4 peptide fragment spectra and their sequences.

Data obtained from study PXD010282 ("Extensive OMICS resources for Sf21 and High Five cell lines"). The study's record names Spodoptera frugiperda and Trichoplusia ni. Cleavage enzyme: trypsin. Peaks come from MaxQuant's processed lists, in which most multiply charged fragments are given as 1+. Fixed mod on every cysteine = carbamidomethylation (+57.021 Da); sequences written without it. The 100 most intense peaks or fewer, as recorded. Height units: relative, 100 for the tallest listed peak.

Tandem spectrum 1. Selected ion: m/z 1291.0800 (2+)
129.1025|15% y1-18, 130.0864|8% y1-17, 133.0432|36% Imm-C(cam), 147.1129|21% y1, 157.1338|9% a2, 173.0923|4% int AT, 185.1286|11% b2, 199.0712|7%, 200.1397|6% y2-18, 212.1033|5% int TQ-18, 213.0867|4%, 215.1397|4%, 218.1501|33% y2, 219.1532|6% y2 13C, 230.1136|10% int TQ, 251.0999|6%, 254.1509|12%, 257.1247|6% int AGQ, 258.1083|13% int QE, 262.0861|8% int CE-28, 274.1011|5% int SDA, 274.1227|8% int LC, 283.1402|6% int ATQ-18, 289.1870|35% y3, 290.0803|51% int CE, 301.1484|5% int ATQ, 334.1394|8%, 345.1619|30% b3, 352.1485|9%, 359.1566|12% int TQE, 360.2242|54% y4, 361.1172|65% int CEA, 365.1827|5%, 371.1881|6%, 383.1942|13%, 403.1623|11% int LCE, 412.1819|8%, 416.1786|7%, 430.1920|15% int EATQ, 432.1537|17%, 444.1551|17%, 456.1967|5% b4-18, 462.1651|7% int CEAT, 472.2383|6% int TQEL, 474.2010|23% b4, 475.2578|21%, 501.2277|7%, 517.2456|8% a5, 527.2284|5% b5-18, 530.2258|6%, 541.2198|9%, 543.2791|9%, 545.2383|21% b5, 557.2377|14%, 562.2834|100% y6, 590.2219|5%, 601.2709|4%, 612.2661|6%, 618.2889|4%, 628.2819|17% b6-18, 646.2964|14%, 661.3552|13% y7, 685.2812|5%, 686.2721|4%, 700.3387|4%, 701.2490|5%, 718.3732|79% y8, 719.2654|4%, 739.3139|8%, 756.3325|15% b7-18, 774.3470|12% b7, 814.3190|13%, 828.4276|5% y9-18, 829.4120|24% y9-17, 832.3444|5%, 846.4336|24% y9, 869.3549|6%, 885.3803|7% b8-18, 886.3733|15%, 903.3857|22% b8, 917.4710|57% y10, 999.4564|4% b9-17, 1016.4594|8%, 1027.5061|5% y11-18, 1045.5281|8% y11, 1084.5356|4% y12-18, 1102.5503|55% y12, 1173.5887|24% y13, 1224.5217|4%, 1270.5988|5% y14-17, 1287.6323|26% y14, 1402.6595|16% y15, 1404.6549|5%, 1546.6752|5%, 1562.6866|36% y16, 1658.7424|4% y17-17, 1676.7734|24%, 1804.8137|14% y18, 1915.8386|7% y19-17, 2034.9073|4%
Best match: ALCEATQELCDNAGQAQGVSDAAAK selected as M+3 [almost certain]
PTMs: only the fixed ones | Calculated mass: 2577.1435 Da | Matched intensity: 77%

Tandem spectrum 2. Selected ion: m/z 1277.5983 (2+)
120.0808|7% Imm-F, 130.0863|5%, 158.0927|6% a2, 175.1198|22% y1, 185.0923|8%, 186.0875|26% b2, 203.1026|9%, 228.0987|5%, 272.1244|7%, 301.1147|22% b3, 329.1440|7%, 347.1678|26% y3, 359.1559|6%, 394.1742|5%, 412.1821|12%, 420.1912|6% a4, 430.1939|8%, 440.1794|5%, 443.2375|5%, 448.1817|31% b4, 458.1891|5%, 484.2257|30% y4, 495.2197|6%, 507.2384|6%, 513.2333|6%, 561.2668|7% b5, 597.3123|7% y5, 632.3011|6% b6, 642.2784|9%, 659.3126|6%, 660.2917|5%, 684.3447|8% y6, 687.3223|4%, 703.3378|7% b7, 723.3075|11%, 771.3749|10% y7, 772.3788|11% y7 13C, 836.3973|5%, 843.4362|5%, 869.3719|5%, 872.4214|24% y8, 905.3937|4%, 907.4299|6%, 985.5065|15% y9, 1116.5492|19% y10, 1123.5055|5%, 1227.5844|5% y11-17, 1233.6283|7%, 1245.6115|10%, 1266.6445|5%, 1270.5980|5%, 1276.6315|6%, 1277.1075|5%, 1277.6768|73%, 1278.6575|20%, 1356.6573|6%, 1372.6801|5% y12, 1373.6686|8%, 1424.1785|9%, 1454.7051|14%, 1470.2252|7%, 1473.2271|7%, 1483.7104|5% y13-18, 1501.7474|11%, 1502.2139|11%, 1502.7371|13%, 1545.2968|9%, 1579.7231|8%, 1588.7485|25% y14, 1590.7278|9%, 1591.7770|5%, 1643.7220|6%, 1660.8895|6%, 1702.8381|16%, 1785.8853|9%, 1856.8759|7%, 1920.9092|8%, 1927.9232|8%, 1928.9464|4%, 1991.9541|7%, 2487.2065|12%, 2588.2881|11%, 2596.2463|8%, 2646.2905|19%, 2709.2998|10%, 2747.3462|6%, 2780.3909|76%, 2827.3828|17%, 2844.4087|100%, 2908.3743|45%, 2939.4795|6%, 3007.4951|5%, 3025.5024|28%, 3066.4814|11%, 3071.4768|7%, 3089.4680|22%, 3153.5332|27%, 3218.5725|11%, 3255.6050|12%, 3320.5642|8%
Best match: NADFIAAM[+15.9949]LSEQQMLTSSIHGDR selected as M+3 [highly likely]
PTMs: oxidation on M8 | Calculated mass: 2550.1843 Da | Matched intensity: 26%

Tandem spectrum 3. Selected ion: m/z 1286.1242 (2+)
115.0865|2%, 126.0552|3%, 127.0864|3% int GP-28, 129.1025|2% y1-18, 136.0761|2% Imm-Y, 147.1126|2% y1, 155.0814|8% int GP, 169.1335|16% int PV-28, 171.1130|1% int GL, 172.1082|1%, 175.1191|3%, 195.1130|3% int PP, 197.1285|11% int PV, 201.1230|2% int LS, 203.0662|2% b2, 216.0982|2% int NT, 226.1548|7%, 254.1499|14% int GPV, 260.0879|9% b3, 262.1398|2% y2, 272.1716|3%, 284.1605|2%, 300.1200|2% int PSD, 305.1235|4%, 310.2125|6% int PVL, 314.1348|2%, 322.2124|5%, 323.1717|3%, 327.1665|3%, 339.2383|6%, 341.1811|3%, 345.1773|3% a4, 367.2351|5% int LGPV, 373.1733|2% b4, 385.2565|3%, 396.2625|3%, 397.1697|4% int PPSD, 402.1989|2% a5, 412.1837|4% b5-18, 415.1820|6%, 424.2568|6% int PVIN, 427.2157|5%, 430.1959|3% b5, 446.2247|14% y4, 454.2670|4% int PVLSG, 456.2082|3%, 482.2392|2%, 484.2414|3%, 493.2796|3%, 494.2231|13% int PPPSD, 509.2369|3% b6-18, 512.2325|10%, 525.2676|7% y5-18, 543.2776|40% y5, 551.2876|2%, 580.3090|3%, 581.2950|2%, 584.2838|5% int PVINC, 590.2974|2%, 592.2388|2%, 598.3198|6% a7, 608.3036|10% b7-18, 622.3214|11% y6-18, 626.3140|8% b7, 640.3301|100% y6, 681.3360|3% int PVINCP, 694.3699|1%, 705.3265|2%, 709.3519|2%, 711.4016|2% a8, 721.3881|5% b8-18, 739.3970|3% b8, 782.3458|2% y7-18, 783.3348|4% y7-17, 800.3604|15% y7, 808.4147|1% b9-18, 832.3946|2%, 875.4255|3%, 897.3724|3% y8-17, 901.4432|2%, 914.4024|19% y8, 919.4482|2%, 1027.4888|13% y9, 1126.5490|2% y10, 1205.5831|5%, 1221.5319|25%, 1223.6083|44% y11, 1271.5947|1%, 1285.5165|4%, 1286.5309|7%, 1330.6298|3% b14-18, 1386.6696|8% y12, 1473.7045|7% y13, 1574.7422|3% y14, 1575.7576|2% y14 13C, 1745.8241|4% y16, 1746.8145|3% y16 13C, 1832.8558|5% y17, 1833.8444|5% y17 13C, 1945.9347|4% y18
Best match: SN[+0.9840]GLGPVLSGNTSYPVINCPPPSDK [highly likely]
PTMs: deamidation on N2 | Calculated mass: 2570.2323 Da | Mass error: +0.6 ppm | Matched intensity: 77%

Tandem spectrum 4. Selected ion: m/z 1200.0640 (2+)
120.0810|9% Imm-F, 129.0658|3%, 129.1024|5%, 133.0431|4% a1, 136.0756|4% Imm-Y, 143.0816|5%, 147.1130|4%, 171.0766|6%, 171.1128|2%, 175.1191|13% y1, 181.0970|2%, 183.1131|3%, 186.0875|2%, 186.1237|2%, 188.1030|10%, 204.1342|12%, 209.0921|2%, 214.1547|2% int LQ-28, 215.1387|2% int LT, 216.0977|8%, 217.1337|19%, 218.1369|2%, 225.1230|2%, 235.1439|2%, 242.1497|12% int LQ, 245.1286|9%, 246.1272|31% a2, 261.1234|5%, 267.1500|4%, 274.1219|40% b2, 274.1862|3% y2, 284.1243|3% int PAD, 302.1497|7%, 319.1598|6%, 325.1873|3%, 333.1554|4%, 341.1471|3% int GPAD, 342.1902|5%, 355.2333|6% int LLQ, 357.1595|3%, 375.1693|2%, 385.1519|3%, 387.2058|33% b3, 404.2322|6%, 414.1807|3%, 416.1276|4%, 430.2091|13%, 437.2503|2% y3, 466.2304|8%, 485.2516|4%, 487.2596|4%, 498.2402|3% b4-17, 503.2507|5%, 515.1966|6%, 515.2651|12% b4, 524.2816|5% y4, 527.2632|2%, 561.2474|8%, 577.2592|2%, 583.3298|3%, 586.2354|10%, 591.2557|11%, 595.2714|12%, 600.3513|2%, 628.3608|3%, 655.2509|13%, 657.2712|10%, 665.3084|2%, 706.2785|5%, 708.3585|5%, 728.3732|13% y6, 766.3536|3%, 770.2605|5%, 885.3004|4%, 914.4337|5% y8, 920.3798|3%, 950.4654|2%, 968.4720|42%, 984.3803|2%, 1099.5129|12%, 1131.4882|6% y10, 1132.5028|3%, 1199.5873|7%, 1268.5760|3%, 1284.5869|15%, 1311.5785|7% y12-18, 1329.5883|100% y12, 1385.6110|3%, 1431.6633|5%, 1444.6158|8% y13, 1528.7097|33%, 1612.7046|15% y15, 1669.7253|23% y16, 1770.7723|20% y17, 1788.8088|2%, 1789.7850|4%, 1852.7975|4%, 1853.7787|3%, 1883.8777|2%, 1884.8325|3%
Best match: CLLQLTGPADPTGCGEGFSYVR selected as M+1 [almost certain]
PTMs: only the fixed ones | Calculated mass: 2397.1093 Da | Matched intensity: 46%